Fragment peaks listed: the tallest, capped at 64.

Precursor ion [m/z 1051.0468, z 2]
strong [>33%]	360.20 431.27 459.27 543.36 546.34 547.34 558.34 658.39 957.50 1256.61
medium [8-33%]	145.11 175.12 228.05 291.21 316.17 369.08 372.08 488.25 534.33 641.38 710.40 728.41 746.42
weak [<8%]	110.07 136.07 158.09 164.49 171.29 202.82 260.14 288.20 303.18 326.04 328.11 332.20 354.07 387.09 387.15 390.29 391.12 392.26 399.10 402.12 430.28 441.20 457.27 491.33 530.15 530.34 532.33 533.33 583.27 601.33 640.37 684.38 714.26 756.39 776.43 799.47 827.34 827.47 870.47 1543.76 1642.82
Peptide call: [iTRAQ4plex]-GTGVVTSVPSDSPDDLAALR
Confidence: high
Modifications: an iTRAQ 4-plex tag on the N-terminus; Mass error: -1.4 ppm; Intensity explained: 67%; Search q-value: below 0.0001; From protein: Leucine--tRNA ligase, cytoplasmic (Lars1, Q8BMJ2); Protein's organism: Mus musculus; Order not shown by the fragments: G1-T2, T6-S7, P9-D11, P13-D14
Peak assignments:
- cleaved tag, 145.11
- y1-NH3, 158.09
- y1, 175.12
- y2, 288.20
- b2, 303.18
- internal PDD, 328.11
- a3, 332.20
- b3, 360.20
- internal PSDS, 387.15
- y4, 430.28
- a4, 431.27
- internal PDDL, 441.20
- b4, 459.27
- a5, 530.34
- y5, 543.36
- b5, 558.34
- internal PDDLAA, 583.27
- y6-H2O, 640.37
- b6-H2O, 641.38
- y6, 658.39
- b7-H2O, 728.41
- b7, 746.42
- y7-NH3, 756.39
- b8-H2O, 827.47
- y8, 870.47
- y9, 957.50
- y12, 1256.61
- y15, 1543.76
- y16, 1642.82

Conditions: Organism: Mus musculus. The sample: material: sperm; itraq mix: Cmtm4 knockout and wild type. Proteins were cut into peptides with trypsin. What were the spectra measured on? Q Exactive.